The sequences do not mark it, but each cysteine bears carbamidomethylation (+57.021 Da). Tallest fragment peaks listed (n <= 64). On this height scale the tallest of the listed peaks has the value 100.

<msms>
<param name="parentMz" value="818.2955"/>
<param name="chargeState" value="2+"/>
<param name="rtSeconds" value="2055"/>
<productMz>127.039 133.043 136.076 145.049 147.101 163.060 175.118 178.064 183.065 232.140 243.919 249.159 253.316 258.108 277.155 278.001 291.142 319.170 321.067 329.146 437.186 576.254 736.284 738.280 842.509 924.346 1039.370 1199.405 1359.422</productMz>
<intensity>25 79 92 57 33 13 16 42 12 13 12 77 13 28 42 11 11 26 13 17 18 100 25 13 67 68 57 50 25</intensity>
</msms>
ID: YLCCN[Deamidated]GMCPCSGR
Conf.: 0.99
Mods: deamidation on N5
Elemental formula: C62H98N20O22S5
Theoretical neutral mass: 1634.5768 Da
Error: -0.2 ppm
Protein: Uncharacterized protein (CHLRE_17g727400v5, A0A2K3CQQ5)
Taxon: Chlamydomonas reinhardtii
Precursor neutral mass: 1634.576 Da
Order not shown by the fragments: Y1-L2, G6-M7, P9-C10
Peaks accounted for: 133.043 imm. C(cam); 136.076 imm. Y; 175.118 y1; 232.140 y2; 249.159 a2; 277.155 b2; 319.170 y3; 321.067 internal CC; 437.186 b3; 576.254 y5; 736.284 y6; 924.346 y8; 1039.370 y9; 1199.405 y10; 1359.422 y11

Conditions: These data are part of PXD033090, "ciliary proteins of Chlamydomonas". The sample analysed here came from Chlamydomonas reinhardtii. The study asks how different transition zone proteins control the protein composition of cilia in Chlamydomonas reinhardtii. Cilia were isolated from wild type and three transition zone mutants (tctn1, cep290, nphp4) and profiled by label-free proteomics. Sample details: strain: 21gr (CC-1690, mt+); genotype: wild type; material: cilia. Enzymatic digestion was performed using trypsin. Note that the data were acquired on Q Exactive HF with HCD fragmentation.